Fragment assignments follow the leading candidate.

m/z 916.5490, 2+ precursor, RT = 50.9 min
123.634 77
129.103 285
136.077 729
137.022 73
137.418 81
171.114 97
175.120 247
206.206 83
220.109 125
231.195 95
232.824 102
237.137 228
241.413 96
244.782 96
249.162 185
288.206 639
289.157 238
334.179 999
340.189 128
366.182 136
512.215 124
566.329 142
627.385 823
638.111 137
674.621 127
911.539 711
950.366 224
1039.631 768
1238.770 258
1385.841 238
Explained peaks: y1 +R at 175.120; y2 +L at 288.206; y5 +PLE at 627.385; y8 +NGI at 911.539; y9 +K at 1039.631; y11 +AK at 1238.770; y12 +F at 1385.841; b2 +AV at 171.114; b3 +Y at 334.179; internal PLE at 340.189; immonium Y at 136.077
Candidates:
* AVYIFAKKNGIPLELR 0.99
PTMs: none; Molecular formula: C87H142N22O21; Mass error: +6.3 ppm; Backbone bonds with an ion: 9 of 15; Precursor neutral mass: 1831.083 Da; Residues the ladder does not order: A1-V2, A6-K7, N9-I11, P12-E14

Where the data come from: The sample under study is from Homo sapiens. Digestion protease: trypsin. Note that fragmentation was by HCD.